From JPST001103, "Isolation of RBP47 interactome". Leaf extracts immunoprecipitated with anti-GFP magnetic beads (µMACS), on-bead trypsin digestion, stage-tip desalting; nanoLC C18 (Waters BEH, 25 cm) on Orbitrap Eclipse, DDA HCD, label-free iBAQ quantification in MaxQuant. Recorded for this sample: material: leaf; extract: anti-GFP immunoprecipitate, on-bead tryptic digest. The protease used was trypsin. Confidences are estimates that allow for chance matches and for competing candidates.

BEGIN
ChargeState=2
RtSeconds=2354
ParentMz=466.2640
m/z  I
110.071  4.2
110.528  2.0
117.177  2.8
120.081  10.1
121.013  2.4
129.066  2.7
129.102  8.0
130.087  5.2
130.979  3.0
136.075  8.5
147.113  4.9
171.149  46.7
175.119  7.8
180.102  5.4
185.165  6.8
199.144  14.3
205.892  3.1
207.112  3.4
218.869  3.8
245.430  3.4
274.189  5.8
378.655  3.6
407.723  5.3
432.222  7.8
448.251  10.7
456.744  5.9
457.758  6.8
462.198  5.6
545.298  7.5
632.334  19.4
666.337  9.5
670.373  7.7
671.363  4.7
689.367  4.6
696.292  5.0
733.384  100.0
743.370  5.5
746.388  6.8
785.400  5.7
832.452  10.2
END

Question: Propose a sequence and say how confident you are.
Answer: {"VVTSLQER": "very high"}

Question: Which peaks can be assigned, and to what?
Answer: 171.149 is a(2), 175.119 is y(1), 199.144 is b(2), 407.723 is y(7)-H2O²⁺, 432.222 is y(3), 632.334 is y(5), 733.384 is y(6), 832.452 is y(7)

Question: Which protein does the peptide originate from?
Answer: ATP synthase subunit alpha, chloroplastic (atpA, P56757), residues 209 to 216.

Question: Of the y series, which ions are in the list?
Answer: y1, y3, y5, y6 and y7.

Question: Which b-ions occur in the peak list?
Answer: b2.

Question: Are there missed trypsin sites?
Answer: No missed sites.